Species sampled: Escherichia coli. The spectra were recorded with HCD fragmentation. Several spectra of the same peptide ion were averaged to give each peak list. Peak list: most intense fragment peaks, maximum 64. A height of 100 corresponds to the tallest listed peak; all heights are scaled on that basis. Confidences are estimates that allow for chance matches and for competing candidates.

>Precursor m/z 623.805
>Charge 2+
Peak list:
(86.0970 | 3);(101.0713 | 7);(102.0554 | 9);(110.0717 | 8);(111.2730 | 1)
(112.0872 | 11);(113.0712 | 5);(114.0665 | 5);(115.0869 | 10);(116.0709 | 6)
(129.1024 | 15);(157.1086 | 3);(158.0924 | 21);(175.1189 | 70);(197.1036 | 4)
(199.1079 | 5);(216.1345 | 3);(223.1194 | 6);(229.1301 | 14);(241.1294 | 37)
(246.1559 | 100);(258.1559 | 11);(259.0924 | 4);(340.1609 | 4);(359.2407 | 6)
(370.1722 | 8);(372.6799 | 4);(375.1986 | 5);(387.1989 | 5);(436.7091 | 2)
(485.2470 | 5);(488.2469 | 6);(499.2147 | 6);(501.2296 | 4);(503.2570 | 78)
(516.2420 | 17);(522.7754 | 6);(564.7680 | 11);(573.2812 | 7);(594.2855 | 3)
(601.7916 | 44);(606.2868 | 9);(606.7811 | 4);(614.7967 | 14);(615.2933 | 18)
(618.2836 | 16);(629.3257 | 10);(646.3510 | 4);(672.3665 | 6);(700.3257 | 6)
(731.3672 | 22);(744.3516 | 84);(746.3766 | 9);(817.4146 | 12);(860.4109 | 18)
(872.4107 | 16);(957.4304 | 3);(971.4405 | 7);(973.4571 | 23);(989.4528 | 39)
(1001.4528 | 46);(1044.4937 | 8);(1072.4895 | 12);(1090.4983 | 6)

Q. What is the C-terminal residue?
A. Arginine, R.

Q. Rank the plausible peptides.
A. TREELDQEAR
Estimated confidence: 0.99

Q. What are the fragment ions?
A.
Imm-L/I	86.0970
Imm-Q	101.0713
Imm-E	102.0554
Imm-R-17	112.0872
y1-18	157.1086
y1-17	158.0924
y1	175.1189
y2-17	229.1301
b2-17	241.1294
y2	246.1559
b2	258.1559
int. EE	259.0924
b3-17	370.1722
b6^2	372.6799
y3	375.1986
b3	387.1989
b7^2	436.7091
y4-18	485.2470
a4	488.2469
b4-17	499.2147
b8^2	501.2296
y4	503.2570
b4	516.2420
y9-17^2	564.7680
y9^2	573.2812
p-18^2	614.7967
p-17^2	615.2933
y5	618.2836
b5	629.3257
y6	731.3672
b6	744.3516
y7	860.4109
b7	872.4107
y8-18	971.4405
a8	973.4571
y8	989.4528
b8	1001.4528
a9	1044.4937
b9	1072.4895

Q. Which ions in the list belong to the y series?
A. y1, y2, y3, y4, y5, y6, y7, y8 and y9.